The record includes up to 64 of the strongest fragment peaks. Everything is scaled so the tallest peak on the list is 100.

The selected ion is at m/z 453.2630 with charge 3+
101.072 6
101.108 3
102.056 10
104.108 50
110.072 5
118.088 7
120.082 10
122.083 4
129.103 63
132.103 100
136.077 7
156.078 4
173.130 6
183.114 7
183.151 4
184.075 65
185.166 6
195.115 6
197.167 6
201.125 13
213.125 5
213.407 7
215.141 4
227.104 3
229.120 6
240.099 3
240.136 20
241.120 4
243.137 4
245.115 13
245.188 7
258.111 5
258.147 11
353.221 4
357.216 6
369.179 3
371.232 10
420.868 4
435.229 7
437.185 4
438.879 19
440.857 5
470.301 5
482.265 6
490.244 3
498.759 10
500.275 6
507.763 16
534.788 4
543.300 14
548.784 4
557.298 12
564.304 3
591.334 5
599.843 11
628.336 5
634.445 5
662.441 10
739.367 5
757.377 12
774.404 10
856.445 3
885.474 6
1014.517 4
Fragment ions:
132.10 y1 +L
245.19 y2 +L
258.15 b2 +KE
371.23 b3 +L
500.28 b4 +E
628.34 b5 +Q
757.38 b6 +E
885.47 b7 +K
1014.52 b8 +E
507.76 b8^2+
557.30 b9^2+ +V
240.14 b2-H2O
241.12 b2-NH3
353.22 b3-H2O
482.27 b4-H2O
739.37 b6-H2O
498.76 b8-H2O^2+
548.78 b9-NH3^2+
101.11 a1
357.22 int. KEV
470.30 int. KEVL
101.07 immonium Q
102.06 immonium E
Proposed sequence: KELEQEKEVLL
ID confidence: 99%
Modified residues: none
Chemical formula: C60H104N14O21
Theoretical neutral mass: 1356.7500 Da
Precursor error: +12.6 ppm
Share of listed intensity explained: 39%
Bonds covered: 9 of 10
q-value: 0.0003
From protein: Suppressor APC domain-containing protein 2 (SAPCD2, Q86UD0)
Location: 233-243
Taxon: Homo sapiens
Order taken from the database: K1-E2

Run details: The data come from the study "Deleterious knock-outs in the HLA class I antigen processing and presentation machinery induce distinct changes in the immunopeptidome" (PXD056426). Biological source: Homo sapiens. Sample conditions: strain: HAP1; material: cultured cells; extract: HLA class I immunopeptides (W6/32 immunoprecipitation). Measurement was carried out with no protease digestion. Instrument: Q Exactive HF (fragmentation by HCD).